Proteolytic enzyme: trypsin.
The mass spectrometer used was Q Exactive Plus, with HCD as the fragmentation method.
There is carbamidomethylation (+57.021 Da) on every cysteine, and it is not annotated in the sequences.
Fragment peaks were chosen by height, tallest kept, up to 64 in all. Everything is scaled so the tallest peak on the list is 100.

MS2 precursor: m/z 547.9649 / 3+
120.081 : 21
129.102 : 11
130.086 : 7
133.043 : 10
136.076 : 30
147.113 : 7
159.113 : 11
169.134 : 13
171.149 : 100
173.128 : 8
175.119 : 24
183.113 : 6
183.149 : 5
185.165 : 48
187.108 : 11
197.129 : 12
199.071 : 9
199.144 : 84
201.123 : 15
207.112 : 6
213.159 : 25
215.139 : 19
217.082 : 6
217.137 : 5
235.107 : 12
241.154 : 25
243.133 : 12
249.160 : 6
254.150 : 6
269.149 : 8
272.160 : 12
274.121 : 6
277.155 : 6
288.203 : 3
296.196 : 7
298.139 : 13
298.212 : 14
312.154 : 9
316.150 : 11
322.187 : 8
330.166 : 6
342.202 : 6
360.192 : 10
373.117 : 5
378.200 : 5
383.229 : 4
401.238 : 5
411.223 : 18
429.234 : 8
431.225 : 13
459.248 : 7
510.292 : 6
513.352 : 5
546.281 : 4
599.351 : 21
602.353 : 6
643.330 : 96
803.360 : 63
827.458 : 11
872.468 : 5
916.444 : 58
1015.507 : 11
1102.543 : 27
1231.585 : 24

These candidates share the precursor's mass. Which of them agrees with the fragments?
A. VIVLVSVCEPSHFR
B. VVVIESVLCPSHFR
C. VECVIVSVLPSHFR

B, i.e. VVVIESVLCPSHFR. Counting the matched b and y ions gives 6 for A, 12 for B and 5 for C.

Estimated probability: 99%
Peaks accounted for: y1 +R at 175.119; y2 +F at 322.187; y3 +H at 459.248; y4 +S at 546.281; y5 +P at 643.330; y6 +C at 803.360; y7 +L at 916.444; y8 +V at 1015.507; y9 +S at 1102.543; y10 +E at 1231.585; b2 +VV at 199.144; b3 +V at 298.212; a2 at 171.149; internal SV-28 at 159.113; internal VI-28 at 185.165; internal SV at 187.108; internal ES-18 at 199.071; internal VI at 213.159; internal IE-28 at 215.139; internal ES at 217.082; internal IE at 243.133; internal LC at 274.121; internal ESV-18 at 298.139; internal IES-18 at 312.154; internal ESV at 316.150; internal IES at 330.166; internal VIE at 342.202; internal VIES at 429.234; imm F at 120.081; imm C(cam) at 133.043